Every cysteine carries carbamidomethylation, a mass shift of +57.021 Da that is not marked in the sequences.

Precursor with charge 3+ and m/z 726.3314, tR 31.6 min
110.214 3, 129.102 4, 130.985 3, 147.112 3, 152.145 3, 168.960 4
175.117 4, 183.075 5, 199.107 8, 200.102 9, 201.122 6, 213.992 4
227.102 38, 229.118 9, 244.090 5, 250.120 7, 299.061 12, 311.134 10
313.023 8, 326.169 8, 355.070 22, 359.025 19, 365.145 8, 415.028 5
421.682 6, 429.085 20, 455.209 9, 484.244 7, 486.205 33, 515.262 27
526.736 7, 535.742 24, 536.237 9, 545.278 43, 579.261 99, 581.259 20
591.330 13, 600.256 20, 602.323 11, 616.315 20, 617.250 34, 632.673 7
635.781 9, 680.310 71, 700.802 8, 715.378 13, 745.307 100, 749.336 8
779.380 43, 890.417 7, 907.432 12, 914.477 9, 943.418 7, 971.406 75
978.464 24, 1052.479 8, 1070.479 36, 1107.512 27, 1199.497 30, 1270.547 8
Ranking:
1) ERSEDQPEVEAQVTPGM[Oxidation]MK [55%]
2) ERSEDQPEVEAQVTPGMM[Oxidation]K [40%]
Too few site-determining ions to place the modification firmly.
Observed mass: 2175.972 Da
Fragment assignments (first sequence): 129.10: y(1)-H2O | 147.11: y(1) | 199.11: internal TP | 200.10: internal AQ | 201.12: internal VT | 227.10: internal PE | 229.12: internal EV | 244.09: internal DQ | 326.17: internal PEV | 421.68: b(7)++ | 455.21: internal PEVE | 486.21: b(8)++ | 515.26: y(5)-CH4SO | 526.74: b(9)-H2O++ | 535.74: b(9)++ | 579.26: y(5) | 600.26: b(10)++ | 617.25: b(5) | 635.78: b(11)++ | 680.31: y(6) | 715.38: y(7)-CH4SO | 745.31: b(6) | 749.34: b(13)++ | 779.38: y(7) | 890.42: y(8)-NH3 | 907.43: y(8) | 914.48: y(9)-CH4SO | 971.41: b(8) | 978.46: y(9) | 1052.48: b(9)-H2O | 1070.48: b(9) | 1107.51: y(10) | 1199.50: b(10) | 1270.55: b(11)

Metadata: The sample was sourced from Homo sapiens. Fragmentation was done with HCD.